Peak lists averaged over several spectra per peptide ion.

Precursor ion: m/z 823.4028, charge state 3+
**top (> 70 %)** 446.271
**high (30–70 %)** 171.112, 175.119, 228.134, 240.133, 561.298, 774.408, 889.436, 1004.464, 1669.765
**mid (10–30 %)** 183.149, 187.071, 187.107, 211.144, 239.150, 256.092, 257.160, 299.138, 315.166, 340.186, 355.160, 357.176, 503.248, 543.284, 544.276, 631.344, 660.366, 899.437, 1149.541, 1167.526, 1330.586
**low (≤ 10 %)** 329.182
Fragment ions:
175.12	y1 +R
446.27	y4 +GTL
561.30	y5 +N(deam)
660.37	y6 +V
774.41	y7 +N
889.44	y8 +N(deam)
1004.46	y9 +D
1167.53	y10 +Y
1330.59	y11 +Y
1669.77	y14 +PLE
899.44	y15(2+) +K
1149.54	y20(2+)
171.11	b2 +AV
228.13	b3 +G
357.18	b4 +E
544.28	y5-17
329.18	a4
183.15	int PL-28
187.07	int GE
187.11	int SV
211.14	int PL
257.16	int QK
315.17	int SVQ
340.19	int PLE
503.25	int PLEY
Proposed peptide: AVGESVQKPLEYYDN(deam)NVN(deam)GTLR - 0.95
Modifications: deamidation on N15 and deamidation on N18 | Formula: C107H166N28O39 | Theoretical neutral mass: 2467.1867 Da | Backbone bonds with an ion: 14 of 21 | From protein: UDP-glucose 4-epimerase (galE, P09147) | Position in protein: 85-106 | Organism: Escherichia coli | Residues whose order the peaks leave open: A1-V2, S5-Q7, P9-E11, G19-L21

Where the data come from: Sample source (organism): Escherichia coli. Spectra were acquired by HCD fragmentation.